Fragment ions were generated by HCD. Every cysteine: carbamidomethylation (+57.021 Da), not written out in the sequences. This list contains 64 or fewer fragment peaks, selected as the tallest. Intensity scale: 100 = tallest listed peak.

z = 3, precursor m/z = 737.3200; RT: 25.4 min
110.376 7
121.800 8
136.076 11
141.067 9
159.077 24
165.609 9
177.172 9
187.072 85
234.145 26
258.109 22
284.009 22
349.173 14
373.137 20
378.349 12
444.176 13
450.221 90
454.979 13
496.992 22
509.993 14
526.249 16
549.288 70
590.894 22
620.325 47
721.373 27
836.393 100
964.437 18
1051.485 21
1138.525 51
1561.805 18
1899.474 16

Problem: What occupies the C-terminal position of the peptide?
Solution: K = lysine.

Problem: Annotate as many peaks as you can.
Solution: 836.39 (y8); 450.22 (y4); 187.07 (b2); 549.29 (y5); 1138.53 (y11); 620.33 (y6); 721.37 (y7); 234.15 (y2); 159.08 (a2); 258.11 (b3); 1051.49 (y10); 373.14 (b4); 526.25 (y10^2+); 349.17 (y3); 444.18 (b5)

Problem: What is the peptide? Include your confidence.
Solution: GEADANQNNGTSSQDTAVTDSK - confident

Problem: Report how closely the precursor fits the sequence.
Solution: Calc. m/z 737.3195, error +0.7 ppm.

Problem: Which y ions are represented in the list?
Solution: y2, y3, y4, y5, y6, y7, y8, y10 and y11.

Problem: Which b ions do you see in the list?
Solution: b2, b3, b4 and b5.